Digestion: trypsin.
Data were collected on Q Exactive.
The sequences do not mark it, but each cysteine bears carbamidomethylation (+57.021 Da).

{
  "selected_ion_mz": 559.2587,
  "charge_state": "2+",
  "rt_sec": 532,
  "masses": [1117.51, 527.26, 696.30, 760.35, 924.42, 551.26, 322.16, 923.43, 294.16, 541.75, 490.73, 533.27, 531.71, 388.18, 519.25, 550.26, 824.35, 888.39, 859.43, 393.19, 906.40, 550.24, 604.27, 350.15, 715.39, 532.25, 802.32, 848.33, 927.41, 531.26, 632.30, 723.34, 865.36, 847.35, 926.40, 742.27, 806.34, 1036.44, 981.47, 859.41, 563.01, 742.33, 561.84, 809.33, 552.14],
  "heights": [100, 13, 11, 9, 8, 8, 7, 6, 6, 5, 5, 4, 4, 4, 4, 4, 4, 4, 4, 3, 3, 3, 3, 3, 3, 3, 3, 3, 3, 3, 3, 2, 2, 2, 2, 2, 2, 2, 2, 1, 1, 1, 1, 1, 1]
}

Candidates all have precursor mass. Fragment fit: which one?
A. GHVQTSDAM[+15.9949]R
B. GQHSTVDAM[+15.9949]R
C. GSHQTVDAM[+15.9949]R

It is A, GHVQTSDAM[+15.9949]R. The b and y ion matches total 6 for A, 2 for B and 2 for C.

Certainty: 99%
Explained peaks: 322.16 y2+ +M[+15.9949]R, 393.19 y3+ +A, 696.30 y6+ +TSD, 824.35 y7+ +Q, 923.43 y8+ +V, 294.16 b3+ +GHV, 531.26 y5-CH4SO+, 632.30 y6-CH4SO+, 806.34 y7-H2O+, 859.43 y8-CH4SO+, 906.40 y8-NH3+, 527.26 precursor-CH4SO++, 550.24 precursor-H2O++, 1117.51 precursor+